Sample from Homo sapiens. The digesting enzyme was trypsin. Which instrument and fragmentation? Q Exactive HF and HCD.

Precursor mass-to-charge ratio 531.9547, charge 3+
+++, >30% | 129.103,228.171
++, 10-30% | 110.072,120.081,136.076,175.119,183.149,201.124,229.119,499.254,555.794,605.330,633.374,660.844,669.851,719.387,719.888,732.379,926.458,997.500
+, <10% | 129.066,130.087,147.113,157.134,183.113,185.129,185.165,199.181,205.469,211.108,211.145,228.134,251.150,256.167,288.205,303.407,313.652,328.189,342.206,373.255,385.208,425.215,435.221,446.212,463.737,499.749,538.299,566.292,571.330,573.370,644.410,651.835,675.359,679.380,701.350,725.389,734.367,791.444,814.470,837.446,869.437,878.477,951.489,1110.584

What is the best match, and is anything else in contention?
* [Carbamidomethyl]-VVEVLAGHGHLYSR (85%)

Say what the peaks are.
* 175.119 = y1
* 425.215 = y3
* 538.299 = y4
* 675.359 = y5
* 732.379 = y6
* 869.437 = y7
* 435.221 = y7(2+)
* 926.458 = y8
* 463.737 = y8(2+)
* 997.500 = y9
* 499.254 = y9(2+)
* 1110.584 = y10
* 555.794 = y10(2+)
* 605.330 = y11(2+)
* 669.851 = y12(2+)
* 719.387 = y13(2+)
* 256.167 = b2
* 385.208 = b3
* 660.844 = y12-H2O(2+)
* 129.103 = a1
* 228.171 = a2
* 129.066 = internal AG
* 157.134 = internal LA-CO
* 185.129 = internal LA
* 201.124 = internal VE-CO
* 211.108 = internal VE-H2O
* 229.119 = internal VE
* 251.150 = internal HL
* 328.189 = internal VEV
* 342.206 = internal EVL
* 110.072 = Imm-H
* 136.076 = Imm-Y
* 719.888 = y13(2+) isotope